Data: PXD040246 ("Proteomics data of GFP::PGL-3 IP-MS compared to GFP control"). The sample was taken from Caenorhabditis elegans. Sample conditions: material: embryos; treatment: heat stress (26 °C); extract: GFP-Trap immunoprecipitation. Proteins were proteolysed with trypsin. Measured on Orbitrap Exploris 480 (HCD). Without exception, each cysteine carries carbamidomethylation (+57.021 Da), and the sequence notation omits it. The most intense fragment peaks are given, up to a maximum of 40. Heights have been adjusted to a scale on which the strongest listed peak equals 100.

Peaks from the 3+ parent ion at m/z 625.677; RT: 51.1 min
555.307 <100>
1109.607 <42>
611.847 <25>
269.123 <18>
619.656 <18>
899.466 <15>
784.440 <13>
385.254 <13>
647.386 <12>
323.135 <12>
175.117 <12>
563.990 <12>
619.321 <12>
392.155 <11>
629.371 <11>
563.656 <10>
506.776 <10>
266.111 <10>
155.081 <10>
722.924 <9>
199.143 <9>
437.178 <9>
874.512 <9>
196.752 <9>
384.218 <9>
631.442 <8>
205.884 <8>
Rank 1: EGPGNVVIPLDHYVPLR
Assignment confidence: 0.99
PTMs: none; Explained intensity: 77%; Cleavages seen: 8 of 16; Residues whose order the peaks leave open: E1-V7, Y13-V14, P15-L16
Marked peaks:
555.307 <100> "y9^2+"
1109.607 <42> "y9"
611.847 <25> "y10^2+"
269.123 <18> "internal PGN"
619.656 <18> "precursor-H2O^3+"
899.466 <15> "y7"
784.440 <13> "y6"
385.254 <13> "y3"
647.386 <12> "y5"
323.135 <12> "b4-H2O"
175.117 <12> "y1"
563.990 <12> "?"
619.321 <12> "?"
392.155 <11> "?"
629.371 <11> "?"
563.656 <10> "?"
506.776 <10> "y8^2+"
266.111 <10> "b3-H2O"
155.081 <10> "internal GP"
722.924 <9> "?"
199.143 <9> "internal VV"
437.178 <9> "b5-H2O"
874.512 <9> "?"
196.752 <9> "?"
384.218 <9> "y6-NH3^2+"
631.442 <8> "?"
205.884 <8> "?"